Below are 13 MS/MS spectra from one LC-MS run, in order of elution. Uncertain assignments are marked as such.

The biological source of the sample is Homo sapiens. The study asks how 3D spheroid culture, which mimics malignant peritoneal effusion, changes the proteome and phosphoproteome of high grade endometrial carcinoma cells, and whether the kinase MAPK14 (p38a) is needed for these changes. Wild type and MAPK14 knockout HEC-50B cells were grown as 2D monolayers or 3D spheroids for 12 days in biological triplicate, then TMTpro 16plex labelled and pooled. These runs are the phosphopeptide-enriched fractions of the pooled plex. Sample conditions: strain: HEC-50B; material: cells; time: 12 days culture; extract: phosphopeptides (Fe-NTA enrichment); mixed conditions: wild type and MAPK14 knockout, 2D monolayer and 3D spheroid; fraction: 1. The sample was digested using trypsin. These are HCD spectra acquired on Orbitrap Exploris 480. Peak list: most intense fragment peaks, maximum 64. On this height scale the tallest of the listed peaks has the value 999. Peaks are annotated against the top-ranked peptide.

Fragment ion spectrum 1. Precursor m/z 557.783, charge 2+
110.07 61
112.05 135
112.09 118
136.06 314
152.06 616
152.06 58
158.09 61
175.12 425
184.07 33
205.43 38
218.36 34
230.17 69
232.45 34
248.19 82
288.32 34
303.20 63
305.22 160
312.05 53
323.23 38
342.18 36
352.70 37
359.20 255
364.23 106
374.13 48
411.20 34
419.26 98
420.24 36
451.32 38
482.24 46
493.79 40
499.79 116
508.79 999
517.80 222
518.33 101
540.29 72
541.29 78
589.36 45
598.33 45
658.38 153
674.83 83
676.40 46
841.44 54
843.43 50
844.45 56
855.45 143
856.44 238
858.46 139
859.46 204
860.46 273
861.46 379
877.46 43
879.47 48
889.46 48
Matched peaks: 175.12 = y1 | 359.20 = y3 | 419.26 = b1 | 518.33 = b2 | 589.36 = b3 | 158.09 = y1-NH3 | 342.18 = y3-NH3 | 598.33 = y6-H3PO4 | 658.38 = b4-H3PO4 | 508.79 = prec-H3PO4 2+ | 112.09 = R-NH3 immonium | 305.22 = intact tag
Potential peptides: {"(+304.21)-NVAS(+79.97)PSR": "firm, 98%"}
Mods: a TMTpro tag on the N-terminus and phosphorylation on S4
Share of listed intensity explained: 37%

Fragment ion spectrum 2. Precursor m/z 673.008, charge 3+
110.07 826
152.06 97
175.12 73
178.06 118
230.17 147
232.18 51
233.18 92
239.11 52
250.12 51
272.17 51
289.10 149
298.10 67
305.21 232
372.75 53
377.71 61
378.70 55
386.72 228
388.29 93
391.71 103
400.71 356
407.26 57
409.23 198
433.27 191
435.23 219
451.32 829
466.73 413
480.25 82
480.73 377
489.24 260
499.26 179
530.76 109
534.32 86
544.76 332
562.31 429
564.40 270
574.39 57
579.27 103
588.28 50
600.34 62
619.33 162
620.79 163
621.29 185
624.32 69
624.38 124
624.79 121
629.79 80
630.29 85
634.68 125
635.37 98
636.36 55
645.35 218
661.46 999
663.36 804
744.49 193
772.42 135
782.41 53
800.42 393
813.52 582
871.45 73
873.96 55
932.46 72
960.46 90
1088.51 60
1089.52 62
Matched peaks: 451.32 = y1 | 564.40 = y2 | 661.46 = y3 | 433.27 = b1 | 562.31 = b2 | 663.36 = b3 | 800.42 = b4 | 400.71 = b4 2+ | 960.46 = b5 | 480.73 = b5 2+ | 1088.51 = b6 | 544.76 = b6 2+ | 588.28 = b7 2+ | 744.49 = y4-H3PO4 | 372.75 = y4-H3PO4 2+ | 645.35 = b3-H2O | 782.41 = b4-H2O | 391.71 = b4-H2O 2+ | 579.27 = b7-H2O 2+ | 629.79 = b8-H3PO4 2+ | 534.32 = a2 | 635.37 = a3 | 772.42 = a4 | 932.46 = a5 | 239.11 = internal TH | 289.10 = internal C(+57.02)Q | 298.10 = internal HC(+57.02) | 110.07 = H immonium | 305.21 = intact tag | 630.29 = b8-H3PO4 2+ iso1 | 1089.52 = b6 iso1
Potential peptides: {"(+304.21)-QETHC(+57.02)QST(+79.97)PLK(+304.21)": "good, 95%", "(+304.21)-QETHC(+57.02)QS(+79.97)TPLK(+304.21)": "speculative, 5%"}
These differ only in where the modification sits.
Mods: a TMTpro tag on the N-terminus, carbamidomethylation on C5, phosphorylation on T8 and a TMTpro tag on K11
Share of listed intensity explained: 64%

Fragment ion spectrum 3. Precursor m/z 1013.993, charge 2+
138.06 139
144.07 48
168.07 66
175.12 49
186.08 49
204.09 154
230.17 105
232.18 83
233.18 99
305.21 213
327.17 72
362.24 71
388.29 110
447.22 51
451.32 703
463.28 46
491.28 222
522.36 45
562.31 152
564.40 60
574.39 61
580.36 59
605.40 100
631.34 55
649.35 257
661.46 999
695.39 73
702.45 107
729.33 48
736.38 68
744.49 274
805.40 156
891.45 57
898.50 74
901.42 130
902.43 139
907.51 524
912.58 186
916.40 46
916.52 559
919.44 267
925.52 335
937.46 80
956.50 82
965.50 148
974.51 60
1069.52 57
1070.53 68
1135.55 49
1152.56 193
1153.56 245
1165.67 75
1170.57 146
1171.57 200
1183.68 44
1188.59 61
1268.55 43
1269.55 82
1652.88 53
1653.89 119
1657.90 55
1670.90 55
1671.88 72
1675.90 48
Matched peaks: 451.32 = y1 | 564.40 = y2 | 661.46 = y3 | 362.24 = b1 | 491.28 = b2 | 562.31 = b3 | 649.35 = b4 | 736.38 = b5 | 744.49 = y4-H3PO4 | 912.58 = y6-H3PO4 | 631.34 = b4-H2O | 805.40 = b6-H3PO4 | 919.44 = b7-H3PO4 | 1268.55 = b10-H3PO4 | 463.28 = a2 | 305.21 = intact tag
Potential peptides: {"(+304.21)-GEASSS(+79.97)NPAT(+79.97)PIK(+304.21)": "good, 95%"}
Mods: a TMTpro tag on the N-terminus, phosphorylation on S6, phosphorylation on T10 and a TMTpro tag on K13
Share of listed intensity explained: 41%

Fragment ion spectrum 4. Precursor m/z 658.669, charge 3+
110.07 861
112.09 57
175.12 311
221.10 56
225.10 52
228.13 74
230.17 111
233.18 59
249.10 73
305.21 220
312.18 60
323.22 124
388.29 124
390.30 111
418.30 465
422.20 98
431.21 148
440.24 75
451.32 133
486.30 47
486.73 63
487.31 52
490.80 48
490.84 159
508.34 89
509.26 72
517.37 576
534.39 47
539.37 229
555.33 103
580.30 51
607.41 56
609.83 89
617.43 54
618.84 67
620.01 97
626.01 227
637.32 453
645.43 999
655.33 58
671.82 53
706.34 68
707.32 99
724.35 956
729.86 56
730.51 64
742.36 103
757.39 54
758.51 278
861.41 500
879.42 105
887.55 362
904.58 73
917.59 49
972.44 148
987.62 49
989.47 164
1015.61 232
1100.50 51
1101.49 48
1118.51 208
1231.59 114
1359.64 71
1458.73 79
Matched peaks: 175.12 = y1 | 312.18 = y2 | 440.24 = y3 | 418.30 = b1 | 517.37 = b2 | 645.43 = b3 | 758.51 = b4 | 887.55 = b5 | 1015.61 = b6 | 509.26 = y4-H3PO4 | 580.30 = y5-H3PO4 | 637.32 = y6-H3PO4 | 724.35 = y7-H3PO4 | 861.41 = y8-H3PO4 | 431.21 = y8-H3PO4 2+ | 989.47 = y9-H3PO4 | 1118.51 = y10-H3PO4 | 1231.59 = y11-H3PO4 | 1359.64 = y12-H3PO4 | 1458.73 = y13-H3PO4 | 729.86 = y13-H3PO4 2+ | 390.30 = a1 | 617.43 = a3 | 730.51 = a4 | 987.62 = a6 | 626.01 = prec-H3PO4 3+ | 225.10 = internal HS | 228.13 = internal VQ | 110.07 = H immonium | 112.09 = R-NH3 immonium | 305.21 = intact tag
Potential peptides: {"(+304.21)-IVQIEQHSGAS(+79.97)QHR": "firm, 98%"}
Mods: a TMTpro tag on the N-terminus and phosphorylation on S11
Share of listed intensity explained: 74%

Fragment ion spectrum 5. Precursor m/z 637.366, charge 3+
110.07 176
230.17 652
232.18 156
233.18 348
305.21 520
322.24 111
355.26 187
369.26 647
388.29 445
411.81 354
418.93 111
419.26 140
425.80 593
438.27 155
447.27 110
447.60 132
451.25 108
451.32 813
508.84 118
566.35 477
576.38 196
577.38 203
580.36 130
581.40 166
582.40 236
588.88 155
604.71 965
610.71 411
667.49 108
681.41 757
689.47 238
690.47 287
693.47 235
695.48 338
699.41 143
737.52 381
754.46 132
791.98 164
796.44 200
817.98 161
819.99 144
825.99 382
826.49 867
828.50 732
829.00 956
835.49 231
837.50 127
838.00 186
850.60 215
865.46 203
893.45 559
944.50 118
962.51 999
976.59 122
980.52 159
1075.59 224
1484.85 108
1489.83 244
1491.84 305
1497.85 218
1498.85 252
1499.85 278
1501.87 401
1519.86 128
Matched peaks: 451.32 = y1 | 580.36 = y2 | 681.41 = y3 | 796.44 = y4 | 737.52 = b1 | 369.26 = b1 2+ | 850.60 = b2 | 425.80 = b2 2+ | 865.46 = y5-H3PO4 | 962.51 = y6-H3PO4 | 1075.59 = y7-H3PO4 | 508.84 = b4-H3PO4 2+ | 566.35 = b5-H3PO4 2+ | 604.71 = prec-H3PO4 3+ | 305.21 = intact tag
Potential peptides: {"(+304.21)-K(+304.21)LPS(+79.97)DTEK(+304.21)": "firm, 99%"}
Mods: a TMTpro tag on the N-terminus, a TMTpro tag on K1, phosphorylation on S4 and a TMTpro tag on K8
Share of listed intensity explained: 36%

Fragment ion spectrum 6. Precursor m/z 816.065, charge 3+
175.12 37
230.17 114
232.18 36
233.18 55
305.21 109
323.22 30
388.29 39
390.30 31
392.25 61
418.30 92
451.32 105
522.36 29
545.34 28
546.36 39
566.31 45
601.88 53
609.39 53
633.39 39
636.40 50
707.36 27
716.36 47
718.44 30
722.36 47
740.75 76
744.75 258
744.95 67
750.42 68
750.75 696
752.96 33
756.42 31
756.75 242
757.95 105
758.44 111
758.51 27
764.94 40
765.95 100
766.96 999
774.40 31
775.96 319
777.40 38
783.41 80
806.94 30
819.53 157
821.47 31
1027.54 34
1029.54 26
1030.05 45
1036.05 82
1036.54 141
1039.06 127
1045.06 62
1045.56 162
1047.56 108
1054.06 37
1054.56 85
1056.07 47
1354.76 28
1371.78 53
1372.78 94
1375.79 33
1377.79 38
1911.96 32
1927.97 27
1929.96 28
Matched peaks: 451.32 = y1 | 522.36 = y2 | 609.39 = y3 | 819.53 = y5 | 545.34 = y7 2+ | 601.88 = y8 2+ | 392.25 = b1 | 566.31 = b3 | 636.40 = y9-H3PO4 2+ | 764.94 = y11-H3PO4 2+ | 722.36 = b5-H3PO4 | 783.41 = prec-H3PO4 3+ | 305.21 = intact tag
Potential peptides: {"(+304.21)-SSSSS(+79.97)QES(+79.97)LNRPLSAK(+304.21)": "tentative, 60%", "(+304.21)-SSSS(+79.97)SQES(+79.97)LNRPLSAK(+304.21)": "speculative, 25%"}
These differ only in where the modification sits.

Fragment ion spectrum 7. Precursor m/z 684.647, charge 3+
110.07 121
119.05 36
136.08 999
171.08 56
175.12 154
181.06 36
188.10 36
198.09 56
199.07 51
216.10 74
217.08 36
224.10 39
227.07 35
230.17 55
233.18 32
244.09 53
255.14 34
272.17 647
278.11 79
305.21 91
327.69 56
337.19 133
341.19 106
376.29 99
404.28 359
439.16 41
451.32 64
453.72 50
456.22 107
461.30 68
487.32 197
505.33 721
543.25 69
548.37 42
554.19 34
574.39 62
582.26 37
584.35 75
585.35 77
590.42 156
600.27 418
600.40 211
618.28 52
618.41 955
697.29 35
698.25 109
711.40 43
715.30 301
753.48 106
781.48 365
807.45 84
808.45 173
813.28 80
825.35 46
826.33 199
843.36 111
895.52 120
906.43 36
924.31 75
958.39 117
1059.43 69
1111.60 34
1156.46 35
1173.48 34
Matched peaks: 175.12 = y1 | 272.17 = y2 | 554.19 = y4 | 698.25 = y6 | 813.28 = y7 | 404.28 = b1 | 505.33 = b2 | 618.41 = b3 | 781.48 = b4 | 895.52 = b5 | 1111.60 = b7 | 255.14 = y2-NH3 | 341.19 = y3-H3PO4 | 456.22 = y4-H3PO4 | 543.25 = y5-H3PO4 | 600.27 = y6-H3PO4 | 715.30 = y7-H3PO4 | 843.36 = y8-H3PO4 | 924.31 = y8-NH3 | 958.39 = y9-H3PO4 | 1059.43 = y10-H3PO4 | 1173.48 = y11-H3PO4 | 487.32 = b2-H2O | 600.40 = b3-H2O | 376.29 = a1 | 590.42 = a3 | 753.48 = a4 | 188.10 = internal NT-CO | 198.09 = internal NT-H2O | 199.07 = internal TD-H2O | 216.10 = internal NT | 217.08 = internal TD | 244.09 = internal DQ | 278.11 = internal YN | 136.08 = Y immonium | 305.21 = intact tag
Potential peptides: {"(+304.21)-VTLYNTDQDGSDS(+79.97)PR": "firm, 99%"}
Mods: a TMTpro tag on the N-terminus and phosphorylation on S13
Share of listed intensity explained: 80%

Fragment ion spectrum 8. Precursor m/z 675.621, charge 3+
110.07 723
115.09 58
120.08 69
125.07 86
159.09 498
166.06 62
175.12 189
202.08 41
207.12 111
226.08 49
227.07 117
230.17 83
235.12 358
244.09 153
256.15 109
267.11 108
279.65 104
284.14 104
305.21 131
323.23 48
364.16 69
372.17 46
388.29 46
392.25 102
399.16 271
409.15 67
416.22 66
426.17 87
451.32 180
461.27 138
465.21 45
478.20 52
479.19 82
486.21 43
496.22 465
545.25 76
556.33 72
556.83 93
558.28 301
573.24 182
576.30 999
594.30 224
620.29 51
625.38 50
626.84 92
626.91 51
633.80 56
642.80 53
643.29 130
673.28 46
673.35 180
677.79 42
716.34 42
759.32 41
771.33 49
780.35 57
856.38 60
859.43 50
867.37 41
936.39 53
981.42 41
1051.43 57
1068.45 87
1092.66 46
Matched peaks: 399.16 = y3 | 496.22 = y4 | 643.29 = y5 | 780.35 = y6 | 867.37 = y7 | 981.42 = y8 | 1068.45 = y9 | 392.25 = b1 | 771.33 = b4 | 244.09 = y2-H2O | 478.20 = y4-H2O | 479.19 = y4-NH3 | 1051.43 = y9-NH3 | 461.27 = b2-H3PO4 | 576.30 = b3-H3PO4 | 673.35 = b4-H3PO4 | 859.43 = b5-H3PO4 | 642.80 = b9-H3PO4 2+ | 716.34 = b10-H3PO4 2+ | 202.08 = internal SN | 207.12 = internal PH-CO | 235.12 = internal PH | 256.15 = internal PW-CO | 267.11 = internal HE | 284.14 = internal PW | 364.16 = internal PHE | 372.17 = internal SHF | 426.17 = internal SNSH | 486.21 = internal NSHF | 110.07 = H immonium | 120.08 = F immonium | 159.09 = W immonium | 305.21 = intact tag
Potential peptides: {"(+304.21)-SS(+79.97)DPWSNSHFPHEN": "firm, 98%"}
Mods: a TMTpro tag on the N-terminus and phosphorylation on S2
Share of listed intensity explained: 67%

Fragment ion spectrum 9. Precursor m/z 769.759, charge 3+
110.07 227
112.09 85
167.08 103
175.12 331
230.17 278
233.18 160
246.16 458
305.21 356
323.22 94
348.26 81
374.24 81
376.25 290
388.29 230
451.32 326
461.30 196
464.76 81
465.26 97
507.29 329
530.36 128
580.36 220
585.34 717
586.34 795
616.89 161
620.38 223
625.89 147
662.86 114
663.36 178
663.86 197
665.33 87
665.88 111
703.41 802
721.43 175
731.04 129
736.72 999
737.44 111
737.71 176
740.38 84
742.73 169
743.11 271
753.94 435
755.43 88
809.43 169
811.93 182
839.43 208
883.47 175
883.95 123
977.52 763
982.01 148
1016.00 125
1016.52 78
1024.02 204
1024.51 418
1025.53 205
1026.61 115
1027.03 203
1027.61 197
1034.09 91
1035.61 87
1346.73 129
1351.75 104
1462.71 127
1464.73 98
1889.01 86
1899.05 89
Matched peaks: 451.32 = y1 | 580.36 = y2 | 809.43 = y5 | 977.52 = y7 | 753.94 = y9 2+ | 376.25 = b1 | 507.29 = b2 | 620.38 = b3 | 665.88 = b6 2+ | 703.41 = b4-H3PO4 | 616.89 = b6-H3PO4 2+ | 348.26 = a1 | 305.21 = intact tag
Potential peptides: {"(+304.21)-AMLT(+79.97)PK(+304.21)PAGGDEK(+304.21)": "firm, 99%"}
Mods: a TMTpro tag on the N-terminus, phosphorylation on T4, a TMTpro tag on K6 and a TMTpro tag on K13
Share of listed intensity explained: 30%

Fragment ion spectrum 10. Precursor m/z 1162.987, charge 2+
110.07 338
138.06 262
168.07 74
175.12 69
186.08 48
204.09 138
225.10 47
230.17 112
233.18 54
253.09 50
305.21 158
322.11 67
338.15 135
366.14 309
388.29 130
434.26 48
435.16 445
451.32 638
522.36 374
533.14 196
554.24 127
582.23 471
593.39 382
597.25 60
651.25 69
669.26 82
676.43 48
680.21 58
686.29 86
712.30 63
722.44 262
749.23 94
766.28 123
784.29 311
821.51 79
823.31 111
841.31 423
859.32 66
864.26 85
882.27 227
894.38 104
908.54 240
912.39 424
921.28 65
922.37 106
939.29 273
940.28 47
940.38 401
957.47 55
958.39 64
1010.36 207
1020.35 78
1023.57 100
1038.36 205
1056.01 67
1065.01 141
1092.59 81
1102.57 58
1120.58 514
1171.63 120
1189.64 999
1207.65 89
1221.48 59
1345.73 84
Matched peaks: 451.32 = y1 | 522.36 = y2 | 593.39 = y3 | 722.44 = y4 | 821.51 = y5 | 908.54 = y6 | 1023.57 = y7 | 366.14 = b3 | 533.14 = b4 | 680.21 = b5 | 882.27 = b7 | 939.29 = b8 | 1038.36 = b9 | 1092.59 = y8-H3PO4 | 1189.64 = y9-H3PO4 | 1345.73 = y11-H3PO4 | 435.16 = b4-H3PO4 | 582.23 = b5-H3PO4 | 669.26 = b6-H3PO4 | 749.23 = b6-H2O | 784.29 = b7-H3PO4 | 864.26 = b7-H2O | 841.31 = b8-H3PO4 | 921.28 = b8-H2O | 940.38 = b9-H3PO4 | 1020.35 = b9-H2O | 338.15 = a3 | 1010.36 = a9 | 225.10 = internal DH-CO | 253.09 = internal DH | 110.07 = H immonium | 305.21 = intact tag
Potential peptides: {"(+42.01)-ADHS(+79.97)FSDGVPS(+79.97)DSVEAAK(+304.21)": "firm, 99%"}
Mods: acetylation on the N-terminus, phosphorylation on S4, phosphorylation on S11 and a TMTpro tag on K18
Share of listed intensity explained: 69%

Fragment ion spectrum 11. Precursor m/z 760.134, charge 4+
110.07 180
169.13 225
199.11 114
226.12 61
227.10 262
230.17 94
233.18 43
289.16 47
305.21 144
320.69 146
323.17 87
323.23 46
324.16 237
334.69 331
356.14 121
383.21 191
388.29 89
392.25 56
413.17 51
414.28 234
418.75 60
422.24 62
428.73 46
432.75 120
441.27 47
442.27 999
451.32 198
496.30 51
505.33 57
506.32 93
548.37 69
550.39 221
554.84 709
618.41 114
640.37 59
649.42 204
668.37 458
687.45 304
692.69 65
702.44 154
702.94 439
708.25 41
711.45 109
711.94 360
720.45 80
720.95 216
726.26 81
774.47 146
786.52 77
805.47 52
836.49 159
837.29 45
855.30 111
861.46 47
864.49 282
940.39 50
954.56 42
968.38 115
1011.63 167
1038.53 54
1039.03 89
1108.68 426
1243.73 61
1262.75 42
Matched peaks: 550.39 = y2 | 687.45 = y3 | 786.52 = y4 | 1011.63 = y6 | 506.32 = y6 2+ | 1108.68 = y7 | 554.84 = y7 2+ | 442.27 = b1 | 668.37 = b3 | 334.69 = b3 2+ | 383.21 = b4 2+ | 864.49 = b5 | 432.75 = b5 2+ | 1038.53 = y16-H3PO4 2+ | 414.28 = a1 | 640.37 = a3 | 836.49 = a5 | 199.11 = internal PE-CO | 226.12 = internal PQ | 227.10 = internal PE | 323.17 = internal PPQ | 324.16 = internal PEP | 356.14 = internal PEE | 413.17 = internal PEEG | 422.24 = internal PPQV | 110.07 = H immonium | 305.21 = intact tag | 1039.03 = y16-H3PO4 2+ iso1
Potential peptides: {"(+304.21)-HPEPVPEEGS(+79.97)EDELPPQVHK(+304.21)V": "good, 90%"}
Mods: a TMTpro tag on the N-terminus, phosphorylation on S10 and a TMTpro tag on K20
Share of listed intensity explained: 62%

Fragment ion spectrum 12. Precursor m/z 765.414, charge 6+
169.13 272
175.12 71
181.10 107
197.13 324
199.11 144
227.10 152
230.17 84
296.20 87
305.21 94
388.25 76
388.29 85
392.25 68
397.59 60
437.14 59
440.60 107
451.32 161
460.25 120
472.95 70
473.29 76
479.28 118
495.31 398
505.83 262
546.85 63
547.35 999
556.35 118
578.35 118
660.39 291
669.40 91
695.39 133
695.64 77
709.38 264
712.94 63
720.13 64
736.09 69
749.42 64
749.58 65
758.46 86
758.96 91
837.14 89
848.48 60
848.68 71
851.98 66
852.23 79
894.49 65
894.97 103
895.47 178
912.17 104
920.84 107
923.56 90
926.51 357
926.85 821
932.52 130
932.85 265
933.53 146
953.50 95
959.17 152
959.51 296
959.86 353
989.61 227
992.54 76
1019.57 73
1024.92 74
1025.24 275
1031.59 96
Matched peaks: 175.12 = y1 | 460.25 = y4 | 989.61 = y6 | 495.31 = y6 2+ | 959.17 = y23 3+ | 392.25 = b1 | 479.28 = b2 | 578.35 = b3 | 505.83 = b4 2+ | 709.38 = b7 2+ | 712.94 = y10-H3PO4 2+ | 547.35 = b5-H3PO4 2+ | 660.39 = b7-H3PO4 2+ | 758.46 = b9-H3PO4 2+ | 296.20 = internal PVV | 305.21 = intact tag | 758.96 = b9-H3PO4 2+ iso1 | 959.51 = y23 3+ iso1
Potential peptides: {"(+304.21)-SSVK(+304.21)T(+79.97)PEPVVPTAPELRPSTSTDRPVT(+79.97)PK(+304.21)PTSR": "fair, 75%"}

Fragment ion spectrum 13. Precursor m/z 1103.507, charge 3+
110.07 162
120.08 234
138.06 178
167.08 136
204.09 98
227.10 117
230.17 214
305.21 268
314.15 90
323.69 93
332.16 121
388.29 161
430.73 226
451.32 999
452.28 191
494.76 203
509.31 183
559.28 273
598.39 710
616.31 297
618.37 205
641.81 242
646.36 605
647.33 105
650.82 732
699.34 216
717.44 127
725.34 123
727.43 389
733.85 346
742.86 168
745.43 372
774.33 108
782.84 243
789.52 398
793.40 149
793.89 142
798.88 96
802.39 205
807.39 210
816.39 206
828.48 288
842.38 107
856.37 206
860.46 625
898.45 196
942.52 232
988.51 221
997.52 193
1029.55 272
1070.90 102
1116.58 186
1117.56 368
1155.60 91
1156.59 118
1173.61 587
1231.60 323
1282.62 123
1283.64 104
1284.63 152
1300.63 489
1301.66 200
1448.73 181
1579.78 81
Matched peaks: 451.32 = y1 | 598.39 = y2 | 727.43 = y3 | 828.48 = y4 | 942.52 = y5 | 1029.55 = y6 | 1116.58 = y7 | 1173.61 = y8 | 1301.66 = y9 | 1448.73 = y10 | 1579.78 = y11 | 452.28 = b1 | 509.31 = b2 | 646.36 = b3 | 323.69 = b3 2+ | 745.43 = b4 | 860.46 = b5 | 430.73 = b5 2+ | 988.51 = b6 | 494.76 = b6 2+ | 1117.56 = b7 | 559.28 = b7 2+ | 1231.60 = b8 | 616.31 = b8 2+ | 1155.60 = y8-H2O | 1156.59 = y8-NH3 | 1284.63 = y9-NH3 | 898.45 = y13-H2O 2+ | 1300.63 = b9-H3PO4 | 650.82 = b9-H3PO4 2+ | 699.34 = b10-H3PO4 2+ | 742.86 = b11-H3PO4 2+ | 782.84 = b11-H2O 2+ | 816.39 = b12-H3PO4 2+ | 856.37 = b12-H2O 2+ | 618.37 = a3 | 717.44 = a4 | 314.15 = internal PSF-H2O | 332.16 = internal PSF | 110.07 = H immonium | 120.08 = F immonium | 305.21 = intact tag
Potential peptides: {"(+304.21)-FGHVDQENS(+79.97)PSFMFQGSSNTEFK(+304.21)": "firm, 99%"}
Mods: a TMTpro tag on the N-terminus, phosphorylation on S9 and a TMTpro tag on K23
Share of listed intensity explained: 77%